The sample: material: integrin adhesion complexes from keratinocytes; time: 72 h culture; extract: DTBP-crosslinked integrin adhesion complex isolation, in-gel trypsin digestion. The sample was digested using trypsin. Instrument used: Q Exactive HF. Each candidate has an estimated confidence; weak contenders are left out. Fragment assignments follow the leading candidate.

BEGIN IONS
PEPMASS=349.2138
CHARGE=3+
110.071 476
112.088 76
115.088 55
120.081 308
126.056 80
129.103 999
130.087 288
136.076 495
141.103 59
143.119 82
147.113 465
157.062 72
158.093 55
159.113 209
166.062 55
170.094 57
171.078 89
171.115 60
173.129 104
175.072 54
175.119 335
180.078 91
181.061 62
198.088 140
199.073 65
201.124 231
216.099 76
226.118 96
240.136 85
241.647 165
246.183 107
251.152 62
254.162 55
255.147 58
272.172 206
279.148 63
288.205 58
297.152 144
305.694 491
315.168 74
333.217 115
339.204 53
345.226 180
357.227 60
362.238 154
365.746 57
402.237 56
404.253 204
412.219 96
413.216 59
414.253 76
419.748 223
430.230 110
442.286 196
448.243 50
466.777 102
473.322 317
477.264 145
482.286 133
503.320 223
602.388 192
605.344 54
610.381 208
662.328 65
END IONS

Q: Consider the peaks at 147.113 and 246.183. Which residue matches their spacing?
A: The interval measures 99.070 and matches valine (V), residue mass 99.068.

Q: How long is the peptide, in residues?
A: Residue count: 10.

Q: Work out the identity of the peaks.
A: 129.103: y1-18 | 130.087: y1-17 | 147.113: y1 | 173.129: a2 | 201.124: b2 | 246.183: y2 | 333.217: y3 | 357.227: y7-17^2 | 365.746: y7^2 | 404.253: y4 | 414.253: y8-18^2 | 430.230: SDKV internal | 466.777: y9^2 | 503.320: y5 | 602.388: y6

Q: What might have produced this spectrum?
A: LSDKVVASVK
Reliability: firm
Could also be: none